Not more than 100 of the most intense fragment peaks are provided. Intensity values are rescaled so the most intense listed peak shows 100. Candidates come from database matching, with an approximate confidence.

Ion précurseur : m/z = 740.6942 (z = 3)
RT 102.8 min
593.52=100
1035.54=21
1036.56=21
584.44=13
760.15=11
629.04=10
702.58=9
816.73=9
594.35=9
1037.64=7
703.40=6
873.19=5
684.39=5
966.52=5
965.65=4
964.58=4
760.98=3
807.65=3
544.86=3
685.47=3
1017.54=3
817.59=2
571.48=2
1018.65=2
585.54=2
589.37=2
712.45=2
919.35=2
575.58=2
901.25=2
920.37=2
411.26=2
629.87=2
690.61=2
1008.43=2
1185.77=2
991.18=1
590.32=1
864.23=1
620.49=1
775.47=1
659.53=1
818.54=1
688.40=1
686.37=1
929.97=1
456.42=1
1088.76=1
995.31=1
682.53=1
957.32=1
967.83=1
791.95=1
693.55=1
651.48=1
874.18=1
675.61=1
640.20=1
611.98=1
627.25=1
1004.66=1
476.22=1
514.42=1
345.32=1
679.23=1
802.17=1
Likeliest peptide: GTMWILDFAPPTDSSQQPTK (prob. 0.99)
Modifications: none
Precursor error: +1.8 ppm
Intensity explained: 64%
Bonds covered: 6 of 19
Peak labels:
593.52: y11++
1035.54: b9+
584.44: y5-NH3+ or y11-H2O++
760.15: y14++
629.04: y12++
702.58: b6+ or y13++
816.73: y15++
873.19: y16++
684.39: b6-H2O+
964.58: b8+
807.65: y15-H2O++
544.86: y10++
685.47: b6-H2O+ iso1
1017.54: b9-H2O+
571.48: b5-H2O+
1018.65: b9-H2O+ iso1

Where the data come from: Species listed for the study: Mesomycoplasma hyopneumoniae 232 and Mycoplasma feriruminatoris. Experimental condition: strain: 232; material: cells; medium: Hayflick medium without glucose with 0.5% sodium pyruvate; time: 48 h growth. enzyme=trypsin. Fragmentation was carried out by CID, with LTQ Orbitrap Velos as the instrument. The fragment scans are low resolution (about ±0.5 m/z).